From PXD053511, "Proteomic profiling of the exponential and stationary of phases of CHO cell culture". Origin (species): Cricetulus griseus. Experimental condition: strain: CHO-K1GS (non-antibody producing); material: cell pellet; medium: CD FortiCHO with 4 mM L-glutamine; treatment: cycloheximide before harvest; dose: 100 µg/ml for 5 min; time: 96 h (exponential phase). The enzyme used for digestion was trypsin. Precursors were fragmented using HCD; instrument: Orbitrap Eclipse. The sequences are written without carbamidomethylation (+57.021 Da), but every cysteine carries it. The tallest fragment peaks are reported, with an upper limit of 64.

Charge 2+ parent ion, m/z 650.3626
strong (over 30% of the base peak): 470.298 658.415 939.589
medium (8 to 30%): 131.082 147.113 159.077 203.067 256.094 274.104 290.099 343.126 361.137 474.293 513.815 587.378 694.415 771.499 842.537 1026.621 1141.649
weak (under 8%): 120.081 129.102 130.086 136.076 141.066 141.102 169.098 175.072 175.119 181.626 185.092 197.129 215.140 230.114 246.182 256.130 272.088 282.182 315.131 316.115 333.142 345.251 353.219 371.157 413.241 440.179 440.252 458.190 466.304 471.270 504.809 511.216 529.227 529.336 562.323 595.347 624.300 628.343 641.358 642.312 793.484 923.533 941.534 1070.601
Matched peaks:
129.102  y1-H2O
130.086  y1-NH3
131.082  a2
141.066  b2-H2O
141.102  int PA-CO
147.113  y1
159.077  b2
169.098  int PA
175.072  int SD-CO
185.092  int SP
203.067  int SD
246.182  y2
256.094  b3-H2O
256.130  int SPA
272.088  int SDS-H2O
274.104  b3
282.182  int PAL
290.099  int SDS
333.142  a4
343.126  b4-H2O
345.251  y3
353.219  int PALA
361.137  b4
371.157  int DSPA
413.241  int AIEV
440.179  b5-H2O
458.190  b5
466.304  int PALAI
470.298  y9^2
474.293  y4
504.809  y10-H2O^2
511.216  b6-H2O
513.815  y10^2
529.227  b6
562.323  y11-H2O^2
587.378  y5
595.347  int PALAIE
624.300  b7-H2O
641.358  p-H2O^2
642.312  b7
658.415  y6
771.499  y7
842.537  y8
939.589  y9
1026.621  y10
1141.649  y11
Top hit: ASDSPALAIEVVK
ID confidence: 99%
Molecular formula: C57H98N14O20; Monoisotopic mass: 1298.7082 Da; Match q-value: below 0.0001; Protein match: Small ribosomal subunit protein mS39 (Ptcd3, A0A8C2LV87); Species: Cricetulus griseus; Order not shown by the fragments: A1-S2